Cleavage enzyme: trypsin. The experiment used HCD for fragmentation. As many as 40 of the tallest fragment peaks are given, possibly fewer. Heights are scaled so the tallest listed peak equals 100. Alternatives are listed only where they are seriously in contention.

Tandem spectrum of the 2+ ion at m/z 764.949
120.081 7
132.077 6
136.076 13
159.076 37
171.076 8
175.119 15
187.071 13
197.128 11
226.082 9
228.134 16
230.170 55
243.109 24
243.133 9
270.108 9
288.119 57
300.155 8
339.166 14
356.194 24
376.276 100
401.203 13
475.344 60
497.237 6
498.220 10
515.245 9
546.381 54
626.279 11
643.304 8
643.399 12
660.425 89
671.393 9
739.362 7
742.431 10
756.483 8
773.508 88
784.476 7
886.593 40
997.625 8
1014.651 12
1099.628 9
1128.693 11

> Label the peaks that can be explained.
b2 159.08, int. GE 187.07, int. LN 228.13, tag ion 230.17, int. NQ 243.11, int. EL 243.13, b3-H2O 270.11, b3 288.12, int. GEL 300.16, int. LNQ 356.19, y1 376.28, b4 401.20, y2 475.34, b5-H2O 497.24, b5-NH3 498.22, b5 515.25, y3 546.38, b6-NH3 626.28, b6 643.30, y4-NH3 643.40, y4 660.43, b7-NH3 739.36, y5-NH3 756.48, y5 773.51, y6 886.59, y7-NH3 997.63, y7 1014.65, y8 1128.69

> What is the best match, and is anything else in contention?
{"TGELNQLLNAVK[TMT6plex]": "almost certain, 99%"}

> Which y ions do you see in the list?
y1, y2, y3, y4, y5, y6, y7 and y8.

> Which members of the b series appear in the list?
b2, b3, b4, b5 and b6.

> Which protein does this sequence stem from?
Thyroid receptor-interacting protein 11 (TRIP11, Q15643), residues 1522 to 1533.

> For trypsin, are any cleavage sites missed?
There are none.